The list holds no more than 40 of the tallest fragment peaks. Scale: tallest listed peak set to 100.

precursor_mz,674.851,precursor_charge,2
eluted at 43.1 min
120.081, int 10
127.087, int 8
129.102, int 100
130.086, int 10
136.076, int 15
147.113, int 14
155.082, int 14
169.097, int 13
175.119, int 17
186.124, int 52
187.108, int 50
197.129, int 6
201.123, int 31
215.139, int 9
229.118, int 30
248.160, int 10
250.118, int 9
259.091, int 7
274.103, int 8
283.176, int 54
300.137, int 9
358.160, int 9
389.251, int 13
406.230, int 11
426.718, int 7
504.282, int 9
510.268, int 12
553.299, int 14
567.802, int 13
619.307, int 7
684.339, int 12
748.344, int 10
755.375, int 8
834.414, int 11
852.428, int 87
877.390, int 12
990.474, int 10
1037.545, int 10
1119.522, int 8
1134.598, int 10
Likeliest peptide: DVPGKPAMFGTTK 99%
Share of listed intensity explained: 60% | Cleavages seen: 9 of 12 | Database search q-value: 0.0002 | Protein: Transcriptional regulator, putative (TDE_0874, Q73PC5) | Order not fixed by the main ion series: D1-V2, G4-K5, G10-T11
Peak assignments:
- immonium F, 120.08
- y1-H2O, 129.10
- y1-NH3, 130.09
- y1, 147.11
- a2, 187.11
- y2, 248.16
- internal-PGK, 283.18
- internal-PAM, 300.14
- y4, 406.23
- y8²⁺, 426.72
- y10-H2O²⁺, 510.27
- y5, 553.30
- y11²⁺, 567.80
- y6, 684.34
- y7, 755.38
- y8-H2O, 834.41
- y8, 852.43
- y10, 1037.55
- y11, 1134.60

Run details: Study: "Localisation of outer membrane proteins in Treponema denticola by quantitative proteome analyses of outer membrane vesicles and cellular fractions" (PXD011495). Sample species: Treponema denticola ATCC 35405. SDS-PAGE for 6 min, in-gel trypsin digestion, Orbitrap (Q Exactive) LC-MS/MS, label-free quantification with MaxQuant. Sample conditions: strain: ATCC 35405. Protease: trypsin. The mass spectrometer used for acquisition was Q Exactive.